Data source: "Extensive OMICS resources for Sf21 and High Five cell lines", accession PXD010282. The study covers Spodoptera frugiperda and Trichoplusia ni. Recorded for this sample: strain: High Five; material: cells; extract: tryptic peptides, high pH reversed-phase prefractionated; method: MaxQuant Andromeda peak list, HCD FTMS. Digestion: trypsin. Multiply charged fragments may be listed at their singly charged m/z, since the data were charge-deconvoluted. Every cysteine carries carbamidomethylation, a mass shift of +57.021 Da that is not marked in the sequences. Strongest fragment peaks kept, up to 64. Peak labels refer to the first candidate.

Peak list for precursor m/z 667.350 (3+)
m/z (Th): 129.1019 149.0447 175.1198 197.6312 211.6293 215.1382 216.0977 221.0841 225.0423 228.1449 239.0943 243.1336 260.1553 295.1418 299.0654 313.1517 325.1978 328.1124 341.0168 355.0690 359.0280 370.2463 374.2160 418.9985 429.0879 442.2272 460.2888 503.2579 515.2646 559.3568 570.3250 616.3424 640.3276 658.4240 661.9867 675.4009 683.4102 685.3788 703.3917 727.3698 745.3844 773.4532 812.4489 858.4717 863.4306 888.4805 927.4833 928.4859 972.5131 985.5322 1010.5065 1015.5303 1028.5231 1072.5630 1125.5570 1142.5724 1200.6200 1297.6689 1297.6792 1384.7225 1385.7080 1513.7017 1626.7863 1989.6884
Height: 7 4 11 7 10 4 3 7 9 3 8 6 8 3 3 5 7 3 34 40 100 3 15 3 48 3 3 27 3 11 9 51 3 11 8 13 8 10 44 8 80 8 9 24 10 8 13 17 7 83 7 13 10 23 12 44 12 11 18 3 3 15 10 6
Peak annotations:
175.1198	y1
370.2463	b3
374.2160	y3
442.2272	internal IQAE
503.2579	y4
570.3250	b5
616.3424	y5
683.4102	b6
727.3698	y6-H2O
745.3844	y6
812.4489	b7
858.4717	y7
927.4833	b8
972.5131	y8
1010.5065	b9-H2O
1028.5231	b9
1125.5570	b10-NH3
1142.5724	b10
Top candidate: KIQAELEDTNIELEAQR
Confidence: confident, 99%
Molecular formula: C84H142N24O32
Theoretical neutral mass: 1999.0222 Da
Matched intensity: 34%
Protein match: Myosin heavy chain, non-muscle isoform X1 (LOC113492215, A0A7E5VAS2)
Taxon: Trichoplusia ni